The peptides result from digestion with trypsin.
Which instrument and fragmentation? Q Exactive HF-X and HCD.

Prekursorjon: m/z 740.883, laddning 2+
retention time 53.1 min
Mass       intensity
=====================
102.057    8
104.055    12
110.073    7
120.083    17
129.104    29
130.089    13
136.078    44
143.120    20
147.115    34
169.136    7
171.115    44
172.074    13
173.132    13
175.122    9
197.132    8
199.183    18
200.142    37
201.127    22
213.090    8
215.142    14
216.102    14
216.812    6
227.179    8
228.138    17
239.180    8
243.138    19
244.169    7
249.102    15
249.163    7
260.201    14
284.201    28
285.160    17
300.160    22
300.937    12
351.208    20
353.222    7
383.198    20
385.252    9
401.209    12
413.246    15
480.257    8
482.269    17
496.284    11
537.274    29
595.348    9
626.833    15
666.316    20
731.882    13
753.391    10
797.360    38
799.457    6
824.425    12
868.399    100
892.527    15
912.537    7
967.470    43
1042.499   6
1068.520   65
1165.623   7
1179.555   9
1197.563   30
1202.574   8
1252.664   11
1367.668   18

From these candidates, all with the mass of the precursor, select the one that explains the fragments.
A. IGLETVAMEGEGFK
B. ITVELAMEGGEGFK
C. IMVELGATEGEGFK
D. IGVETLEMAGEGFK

IGLETVAMEGEGFK (A). Matching the b and y ions to the spectrum gives 13 for A, 5 for B, 5 for C and 6 for D.

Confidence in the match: almost certain, 99%
Marked peaks: 147.115 (y1); 351.208 (y3); 480.257 (y4); 537.274 (y5); 666.316 (y6); 797.360 (y7); 868.399 (y8); 967.470 (y9); 1068.520 (y10); 1197.563 (y11); 1367.668 (y13); 171.115 (b2); 284.201 (b3); 413.246 (b4); 129.104 (y1-H2O); 130.089 (y1-NH3); 1179.555 (y11-H2O); 496.284 (b5-H2O); 595.348 (b6-H2O); 143.120 (a2); 385.252 (a4); 731.882 (precursor-H2O^2); 173.132 (int TV-CO); 201.127 (int TV); 215.142 (int LE-CO); 243.138 (int LE); 300.160 (int GLE); 401.209 (int GLET); 102.057 (imm(E)); 104.055 (imm(M)); 120.083 (imm(F))